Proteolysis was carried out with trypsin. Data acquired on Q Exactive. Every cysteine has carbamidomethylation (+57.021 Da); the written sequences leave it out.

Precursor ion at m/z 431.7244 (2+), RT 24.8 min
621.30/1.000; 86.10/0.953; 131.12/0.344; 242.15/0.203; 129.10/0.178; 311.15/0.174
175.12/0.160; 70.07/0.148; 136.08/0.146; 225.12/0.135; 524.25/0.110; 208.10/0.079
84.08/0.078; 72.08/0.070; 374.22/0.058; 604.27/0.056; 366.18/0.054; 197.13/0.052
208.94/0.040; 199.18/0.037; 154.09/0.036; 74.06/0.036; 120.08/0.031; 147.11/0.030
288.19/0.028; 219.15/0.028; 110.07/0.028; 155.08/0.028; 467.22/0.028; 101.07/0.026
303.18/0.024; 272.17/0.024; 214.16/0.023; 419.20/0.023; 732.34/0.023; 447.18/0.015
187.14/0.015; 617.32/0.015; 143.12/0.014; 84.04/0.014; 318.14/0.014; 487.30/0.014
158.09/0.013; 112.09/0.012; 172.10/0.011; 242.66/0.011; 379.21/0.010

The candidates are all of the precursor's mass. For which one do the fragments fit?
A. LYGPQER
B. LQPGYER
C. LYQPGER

Option B. Matched b and y fragment ions: 1 for A, 6 for B and 1 for C.

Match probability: 95%
Fragment assignments: y1 (175.12), y3 (467.22), y4 (524.25), y5 (621.30), y5(2+) (311.15), b2 (242.15), y1-NH3 (158.09), y5-NH3 (604.27), y6-NH3 (732.34), y6-H2O(2+) (366.18), b2-NH3 (225.12), a2 (214.16), internal PG (155.08), internal PGY (318.14), internal PGYE (447.18), immonium P (70.07), immonium E-H2O (84.04), immonium L/I (86.10), immonium Q (101.07), immonium R-NH3 (112.09), immonium Y (136.08)